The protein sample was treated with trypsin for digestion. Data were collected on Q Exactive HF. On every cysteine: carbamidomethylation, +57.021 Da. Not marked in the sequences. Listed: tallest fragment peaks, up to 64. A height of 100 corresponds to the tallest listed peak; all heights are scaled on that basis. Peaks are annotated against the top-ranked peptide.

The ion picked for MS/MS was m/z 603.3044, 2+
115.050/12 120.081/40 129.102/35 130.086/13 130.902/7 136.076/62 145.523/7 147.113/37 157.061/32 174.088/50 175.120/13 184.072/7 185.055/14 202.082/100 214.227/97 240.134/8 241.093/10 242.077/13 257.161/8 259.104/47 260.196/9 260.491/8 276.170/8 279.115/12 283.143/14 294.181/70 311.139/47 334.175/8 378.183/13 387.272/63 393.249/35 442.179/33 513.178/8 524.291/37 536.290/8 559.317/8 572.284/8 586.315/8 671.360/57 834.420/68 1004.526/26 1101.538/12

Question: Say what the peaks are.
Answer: 120.08 imm(F) | 129.10 y1-H2O | 130.09 y1-NH3 | 136.08 imm(Y) | 147.11 y1 | 174.09 a2 | 184.07 b2-H2O | 185.06 b2-NH3 | 202.08 b2 | 241.09 b3-H2O | 242.08 b3-NH3 | 259.10 b3 | 276.17 y2-H2O | 279.12 int(FM) | 283.14 int(YF-CO) | 294.18 y2 | 311.14 int(YF) | 334.18 int(GLY) | 378.18 int(FMV) | 393.25 y3 | 442.18 int(YFM) | 524.29 y4 | 671.36 y5 | 834.42 y6 | 1004.53 y8

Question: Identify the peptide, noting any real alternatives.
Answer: NSGLYFMVFK
Posterior probability: 0.99
Not ruled out: -

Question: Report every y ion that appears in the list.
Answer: y1, y2, y3, y4, y5, y6 and y8.

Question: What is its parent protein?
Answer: Ribosome hibernation promoting factor (NAMH_0838, B9L9D3, Nautilia profundicola), residues 137 to 146.

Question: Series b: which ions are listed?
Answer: b2 and b3.

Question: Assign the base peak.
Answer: m/z 202.082 is identified as b2, representing the first 2 residues (NS), charge 1+.